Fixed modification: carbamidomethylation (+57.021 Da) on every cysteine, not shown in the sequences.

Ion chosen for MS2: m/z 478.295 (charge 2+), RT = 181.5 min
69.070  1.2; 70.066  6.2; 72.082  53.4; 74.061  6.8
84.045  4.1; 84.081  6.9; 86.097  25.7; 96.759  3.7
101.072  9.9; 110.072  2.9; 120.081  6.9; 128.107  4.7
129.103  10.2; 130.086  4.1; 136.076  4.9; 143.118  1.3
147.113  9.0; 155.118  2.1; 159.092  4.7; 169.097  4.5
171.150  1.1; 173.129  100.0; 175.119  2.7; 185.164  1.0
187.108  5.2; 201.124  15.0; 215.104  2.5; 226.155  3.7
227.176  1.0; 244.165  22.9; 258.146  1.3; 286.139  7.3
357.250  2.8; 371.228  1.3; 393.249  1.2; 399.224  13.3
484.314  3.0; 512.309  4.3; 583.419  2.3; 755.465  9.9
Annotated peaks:
- immonium P, 70.066
- immonium V, 72.082
- a1, 74.061
- immonium K-17, 84.081
- immonium L/I, 86.097
- y1-18, 129.103
- y1-17, 130.086
- y1, 147.113
- a2, 173.129
- b2, 201.124
- y2-18, 226.155
- internal IL, 227.176
- y2, 244.165
- b3, 258.146
- internal GDI, 286.139
- y3, 357.250
- internal GDIL, 399.224
- y5, 583.419
- y7, 755.465
Ranked matches:
  TVGDILLPK (99%)
Chemical formula: C44H78N10O13; Calculated monoisotopic mass: 954.5750 Da; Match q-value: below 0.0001; Source protein: Aminotransferase class I/classII large domain-containing protein (TRIADDRAFT_64185, B3S5P5); Location: 59-67; Measured neutral mass: 954.575 Da

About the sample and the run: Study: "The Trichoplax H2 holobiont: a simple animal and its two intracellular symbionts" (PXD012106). The sample material stems from Trichoplax sp. H2. Sample details: material: whole animals. The digest was prepared with trypsin. Tandem mass spectra were obtained on Q Exactive by means of HCD fragmentation.